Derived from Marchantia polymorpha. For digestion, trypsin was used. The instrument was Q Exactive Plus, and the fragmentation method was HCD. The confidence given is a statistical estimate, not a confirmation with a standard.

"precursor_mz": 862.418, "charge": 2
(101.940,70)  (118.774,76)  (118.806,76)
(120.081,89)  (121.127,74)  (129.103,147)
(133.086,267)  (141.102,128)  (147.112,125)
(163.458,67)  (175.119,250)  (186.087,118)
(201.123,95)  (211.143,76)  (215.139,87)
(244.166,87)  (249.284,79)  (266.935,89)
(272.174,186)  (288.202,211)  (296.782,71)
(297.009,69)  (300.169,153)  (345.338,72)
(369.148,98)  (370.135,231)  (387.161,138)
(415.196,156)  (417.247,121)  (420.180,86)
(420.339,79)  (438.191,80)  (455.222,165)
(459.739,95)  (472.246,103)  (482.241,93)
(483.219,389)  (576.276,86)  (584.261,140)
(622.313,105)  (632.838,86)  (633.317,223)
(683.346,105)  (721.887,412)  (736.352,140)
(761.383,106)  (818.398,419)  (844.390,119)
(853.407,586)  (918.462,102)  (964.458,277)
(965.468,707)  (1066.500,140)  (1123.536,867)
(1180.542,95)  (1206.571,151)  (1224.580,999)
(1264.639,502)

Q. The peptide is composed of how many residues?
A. Residues: 16.

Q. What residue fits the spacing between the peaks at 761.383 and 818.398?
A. Gap of 57.015 observed, consistent with residue mass 57.021 for glycine (G).

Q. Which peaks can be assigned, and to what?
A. 1224.580: y11, 1123.536: y10, 965.468: y8, 853.407: precursor-H2O^2, 818.398: y7, 483.219: b5-NH3, 175.119: y1, 370.135: b4-NH3, 633.317: y5, 288.202: y2, 1206.571: y11-H2O, 584.261: b6-NH3, 387.161: b4, 417.247: y3, 186.087: b2, 761.383: y6, 369.148: b4-H2O, 482.241: b5-H2O, 120.081: F immonium, 215.139: internal IT

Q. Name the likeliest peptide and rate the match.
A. QGSNITGTFGQSEELR
Probability correct: 99%

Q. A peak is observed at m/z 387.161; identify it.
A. The ion b4 accounts for m/z 387.161: the first 4 residues (QGSN), charge 1+.

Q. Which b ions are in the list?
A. b2 and b4.

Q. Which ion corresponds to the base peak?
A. What appears at m/z 1224.580 is y11, namely the last 11 residues (TGTFGQSEELR), charge 1+.

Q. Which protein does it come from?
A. Inositol hexakisphosphate and diphosphoinositol-pentakisphosphate kinase (AXG93_2139s1140, A0A176WLQ8), residues 371 to 386.